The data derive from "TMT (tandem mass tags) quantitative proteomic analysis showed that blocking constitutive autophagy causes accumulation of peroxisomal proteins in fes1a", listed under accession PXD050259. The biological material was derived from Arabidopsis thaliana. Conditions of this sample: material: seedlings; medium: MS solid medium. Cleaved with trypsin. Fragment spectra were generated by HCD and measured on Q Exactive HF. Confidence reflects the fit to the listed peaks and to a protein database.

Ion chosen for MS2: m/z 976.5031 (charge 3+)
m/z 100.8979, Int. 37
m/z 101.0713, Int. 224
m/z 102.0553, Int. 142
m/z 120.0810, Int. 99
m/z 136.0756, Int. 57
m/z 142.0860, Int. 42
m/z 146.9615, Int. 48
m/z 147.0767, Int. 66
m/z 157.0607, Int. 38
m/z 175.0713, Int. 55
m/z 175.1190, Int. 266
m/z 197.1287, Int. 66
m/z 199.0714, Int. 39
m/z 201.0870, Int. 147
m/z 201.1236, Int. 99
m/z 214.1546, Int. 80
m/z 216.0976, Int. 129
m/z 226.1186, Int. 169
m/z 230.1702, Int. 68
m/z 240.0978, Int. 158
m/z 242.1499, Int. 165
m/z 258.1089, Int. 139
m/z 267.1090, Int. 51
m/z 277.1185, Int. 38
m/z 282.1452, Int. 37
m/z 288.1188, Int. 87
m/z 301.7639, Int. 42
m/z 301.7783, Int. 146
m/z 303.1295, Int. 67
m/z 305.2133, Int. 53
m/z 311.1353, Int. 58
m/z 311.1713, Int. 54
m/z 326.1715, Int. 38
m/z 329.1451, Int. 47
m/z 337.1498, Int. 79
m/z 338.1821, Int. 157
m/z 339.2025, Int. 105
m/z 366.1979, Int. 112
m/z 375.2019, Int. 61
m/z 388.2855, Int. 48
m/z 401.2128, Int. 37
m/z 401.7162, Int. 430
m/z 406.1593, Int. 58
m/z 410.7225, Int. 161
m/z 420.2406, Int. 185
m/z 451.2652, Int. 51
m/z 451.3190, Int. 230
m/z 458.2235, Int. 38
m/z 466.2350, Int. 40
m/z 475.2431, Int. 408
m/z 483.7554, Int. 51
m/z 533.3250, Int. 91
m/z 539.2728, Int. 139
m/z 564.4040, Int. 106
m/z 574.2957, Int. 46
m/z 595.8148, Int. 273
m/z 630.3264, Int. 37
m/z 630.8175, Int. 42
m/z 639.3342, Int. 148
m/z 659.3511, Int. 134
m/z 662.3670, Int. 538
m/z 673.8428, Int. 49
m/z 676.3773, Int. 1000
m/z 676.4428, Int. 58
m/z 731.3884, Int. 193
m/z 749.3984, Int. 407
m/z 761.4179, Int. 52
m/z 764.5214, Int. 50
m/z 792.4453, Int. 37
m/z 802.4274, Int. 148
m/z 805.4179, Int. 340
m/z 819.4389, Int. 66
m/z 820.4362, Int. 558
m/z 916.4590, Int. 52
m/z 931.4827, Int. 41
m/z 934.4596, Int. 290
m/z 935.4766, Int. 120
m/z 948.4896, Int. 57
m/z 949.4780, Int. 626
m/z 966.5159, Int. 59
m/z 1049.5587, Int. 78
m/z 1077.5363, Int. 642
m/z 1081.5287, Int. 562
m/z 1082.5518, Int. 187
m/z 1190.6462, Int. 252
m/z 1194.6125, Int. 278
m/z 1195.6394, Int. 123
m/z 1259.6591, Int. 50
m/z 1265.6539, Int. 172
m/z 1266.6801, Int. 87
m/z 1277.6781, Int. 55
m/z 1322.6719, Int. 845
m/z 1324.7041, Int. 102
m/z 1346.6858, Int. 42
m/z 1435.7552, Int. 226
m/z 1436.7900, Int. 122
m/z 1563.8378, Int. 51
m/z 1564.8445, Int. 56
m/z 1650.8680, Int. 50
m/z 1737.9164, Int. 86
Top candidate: [TMTpro]-DLESAEQLSSQIGALFEEPQIYR, probability 99%
Modified residues: a TMTpro tag on the N-terminus
Elemental formula: C123[13C]7H204N30[15N]2O44
Mass error: -0.3 ppm
Share of listed intensity explained: 67%
Backbone bonds with an ion: 18 of 22
Precursor neutral mass: 2926.487 Da
Residues the ladder does not order: L8-Q11, P19-Q20
Ions assigned:
y1: 175.1190
y2: 338.1821
y3: 451.2652
y5: 676.3773
y6: 805.4179
y7: 934.4596
y8: 1081.5287
y9: 1194.6125
y10: 1265.6539
y11: 1322.6719
y12: 1435.7552
b1: 420.2406
b2: 533.3250
b3: 662.3670
b4: 749.3984
b5: 820.4362
b6: 949.4780
b7: 1077.5363
y5-NH3: 659.3511
y7-H2O: 916.4590
b4-H2O: 731.3884
b5-H2O: 802.4274
b10-H2O: 1346.6858
a5: 792.4453
SS-CO internal: 147.0767
SS-H2O internal: 157.0607
SS internal: 175.0713
AE internal: 201.0870
LS internal: 201.1236
QL-CO internal: 214.1546
SQ internal: 216.0976
PQ internal: 226.1186
EQ-H2O internal: 240.0978
QL internal: 242.1499
EQ internal: 258.1089
FE internal: 277.1185
ESA internal: 288.1188
SSQ internal: 303.1295
AEQ-H2O internal: 311.1353
AEQ internal: 329.1451
PQI internal: 339.2025
FEE internal: 406.1593
EQLS internal: 458.2235
imm Q: 101.0713
imm E: 102.0553
imm F: 120.0810
imm Y: 136.0756
tag ion: 305.2133